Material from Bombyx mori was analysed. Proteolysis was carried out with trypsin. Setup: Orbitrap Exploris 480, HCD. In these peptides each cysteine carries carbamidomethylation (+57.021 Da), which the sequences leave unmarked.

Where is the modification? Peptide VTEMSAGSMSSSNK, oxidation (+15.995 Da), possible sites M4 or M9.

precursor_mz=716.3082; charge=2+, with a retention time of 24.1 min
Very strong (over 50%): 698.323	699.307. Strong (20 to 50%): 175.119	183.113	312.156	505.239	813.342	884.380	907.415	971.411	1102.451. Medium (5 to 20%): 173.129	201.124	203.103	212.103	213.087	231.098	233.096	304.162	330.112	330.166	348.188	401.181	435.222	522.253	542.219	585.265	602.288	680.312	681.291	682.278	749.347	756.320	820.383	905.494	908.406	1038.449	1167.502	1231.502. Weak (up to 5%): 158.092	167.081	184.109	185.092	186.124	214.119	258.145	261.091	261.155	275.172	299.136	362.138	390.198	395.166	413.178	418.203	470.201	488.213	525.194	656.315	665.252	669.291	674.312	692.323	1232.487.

y8 at 813.342, y9 at 884.380 and y10 at 971.411: consistent with M9, not with M4. The site is M9, and the peptide is written VTEMSAGSM[Oxidation]SSSNK.

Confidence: 0.99
Ion assignments: 173.129 -> a2; 183.113 -> b2-H2O; 201.124 -> b2; 261.155 -> y2; 312.156 -> b3-H2O; 330.166 -> b3; 348.188 -> y3; 362.138 -> TEM internal; 435.222 -> y4; 522.253 -> y5; 669.291 -> y6; 692.323 -> y7-CH4SO; 749.347 -> y8-CH4SO; 756.320 -> y7; 813.342 -> y8; 820.383 -> y9-CH4SO; 884.380 -> y9; 907.415 -> y10-CH4SO; 971.411 -> y10; 1038.449 -> y11-CH4SO; 1102.451 -> y11; 1167.502 -> y12-CH4SO; 1231.502 -> y12